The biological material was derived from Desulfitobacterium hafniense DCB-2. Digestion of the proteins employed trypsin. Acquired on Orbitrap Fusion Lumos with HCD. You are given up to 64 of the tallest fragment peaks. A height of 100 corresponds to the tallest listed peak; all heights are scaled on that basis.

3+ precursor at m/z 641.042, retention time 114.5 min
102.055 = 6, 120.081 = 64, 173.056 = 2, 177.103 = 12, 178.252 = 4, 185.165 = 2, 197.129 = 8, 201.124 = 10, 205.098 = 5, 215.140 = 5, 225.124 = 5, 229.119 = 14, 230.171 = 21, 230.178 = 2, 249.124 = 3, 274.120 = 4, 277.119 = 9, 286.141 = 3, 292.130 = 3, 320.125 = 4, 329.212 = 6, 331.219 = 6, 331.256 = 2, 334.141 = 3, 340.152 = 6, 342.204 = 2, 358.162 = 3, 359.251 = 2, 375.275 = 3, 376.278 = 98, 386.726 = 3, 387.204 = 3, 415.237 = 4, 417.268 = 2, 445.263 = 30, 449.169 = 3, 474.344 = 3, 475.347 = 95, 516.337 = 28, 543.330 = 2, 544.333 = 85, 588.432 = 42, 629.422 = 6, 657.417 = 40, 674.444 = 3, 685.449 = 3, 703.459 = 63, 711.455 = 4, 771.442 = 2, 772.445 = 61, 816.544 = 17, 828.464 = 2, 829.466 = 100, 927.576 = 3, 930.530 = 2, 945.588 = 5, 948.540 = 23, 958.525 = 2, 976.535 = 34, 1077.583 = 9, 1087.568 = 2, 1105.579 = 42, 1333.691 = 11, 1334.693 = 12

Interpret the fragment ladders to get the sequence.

At charge 3+, a precursor m/z of 641.042 gives a neutral mass of 1920.104 Da.

y series from the C-terminal end, starting value H2O + H+ (19.018):
y1 376.278: +357.260 = K(+229.16)
y2 475.347: +99.069 = V
y3 588.432: +113.085 = L/I
y4 703.459: +115.027 = D
y5 816.544: +113.085 = L/I
y6 945.588: +129.044 = E
The whole peptide (MH+) lies 975.52 above the last y ion, matching an unread stretch

b series read N-terminus first; origin at a proton (1.007):
b1 331.219: +330.212 = T with the terminal +229.16
b2 445.263: +114.044 = N
b3 544.333: +99.070 = V
b4 657.417: +113.084 = L/I
b5 772.445: +115.028 = D
b6 829.466: +57.021 = G
b7 976.535: +147.069 = F
b8 1105.579: +129.044 = E
b10 1333.691: +228.112 = a gap consistent with D + L/I, or E + V, or M + P
The gap from the last b ion to the whole peptide (MH+, less water) is 569.41, which corresponds to an unread stretch

The sequence assigned to this spectrum is [TMT6plex]-TNVIDGFEIDLVK[TMT6plex], and its computed mass is 1920.097 Da. Caveat: nothing in these steps tells L from I.

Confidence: secure, 99%
Matched peaks:
b6 829.466
y1 376.278
y2 475.347
b3 544.333
Imm-F 120.081
y4 703.459
b5 772.445
y3 588.432
b8 1105.579
b4 657.417
b7 976.535
b2 445.263
a3 516.337
a7 948.540
intact tag 230.171
y5 816.544
internal ID 229.119
internal GF-CO 177.103
b10 M+1 1334.693
b10 1333.691
internal ID-CO 201.124
internal FE 277.119
a8 1077.583
b1 331.219
Imm-E 102.055
internal EID-H2O 340.152
a4 629.422
internal GF 205.098
y6 945.588
internal DGF 320.125
internal DGFE 449.169
internal GFE 334.141
internal EID 358.162
internal IDG 286.141
y4-H2O 685.449
internal FE-CO 249.124
y6-H2O 927.576
b8-H2O 1087.568
a2 417.268
internal DG 173.056
b7-H2O 958.525
y1-NH3 359.251
internal IDL 342.204